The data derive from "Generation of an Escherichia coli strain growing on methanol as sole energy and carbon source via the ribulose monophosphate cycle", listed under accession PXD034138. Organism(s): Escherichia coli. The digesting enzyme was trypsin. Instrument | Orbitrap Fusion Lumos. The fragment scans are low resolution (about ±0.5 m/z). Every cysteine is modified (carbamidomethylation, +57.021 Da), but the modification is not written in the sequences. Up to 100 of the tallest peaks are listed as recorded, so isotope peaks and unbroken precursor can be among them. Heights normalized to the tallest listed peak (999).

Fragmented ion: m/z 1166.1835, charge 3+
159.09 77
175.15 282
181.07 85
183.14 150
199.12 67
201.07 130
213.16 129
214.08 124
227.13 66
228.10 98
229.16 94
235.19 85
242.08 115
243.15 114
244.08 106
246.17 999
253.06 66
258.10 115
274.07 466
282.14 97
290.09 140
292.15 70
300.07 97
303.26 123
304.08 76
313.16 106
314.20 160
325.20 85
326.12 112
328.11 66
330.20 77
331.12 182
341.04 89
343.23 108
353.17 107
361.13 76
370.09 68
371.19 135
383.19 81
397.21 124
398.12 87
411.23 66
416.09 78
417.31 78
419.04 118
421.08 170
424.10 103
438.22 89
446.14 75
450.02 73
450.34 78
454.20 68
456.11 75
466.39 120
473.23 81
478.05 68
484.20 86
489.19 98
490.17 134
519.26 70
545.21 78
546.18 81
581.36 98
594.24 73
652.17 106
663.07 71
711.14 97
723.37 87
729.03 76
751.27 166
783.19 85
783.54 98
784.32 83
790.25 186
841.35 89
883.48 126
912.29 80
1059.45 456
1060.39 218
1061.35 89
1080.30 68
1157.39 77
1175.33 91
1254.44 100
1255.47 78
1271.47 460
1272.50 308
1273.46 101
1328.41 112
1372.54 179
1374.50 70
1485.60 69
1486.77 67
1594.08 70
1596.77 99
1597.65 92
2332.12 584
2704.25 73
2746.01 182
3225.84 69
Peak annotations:
175.15 → y1
303.26 → y2
466.39 → y3
652.17 → y5
783.19 → y6
912.29 → y7
1059.45 → y8
1271.47 → y10
1372.54 → y11
1485.60 → y12
2746.01 → y23
274.07 → b2
421.08 → b3
751.27 → b6
1157.39 → y9-NH3
1254.44 → y10-NH3
1596.77 → y13-NH3
841.35 → b14-H2O++
246.17 → a2
723.37 → a6
1060.39 → y8 13C
1255.47 → y10-NH3 13C
1272.50 → y10 13C
1486.77 → y12 13C
Interpretation: CIFCGLCEEACPTTAIQLTPDFEMGEYKR, 0.99
Molecular formula: C149H230N38O49S5
Calculated mass: 3495.5277 Da
Mass error: +0.3 ppm
Share of listed intensity explained: 40%
Cleavages seen: 13 of 28
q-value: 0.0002
Neutral mass: 3495.529 Da
Residues the ladder does not order: C1-I2, C4-L6, C7-Q17, P20-D21, G25-E26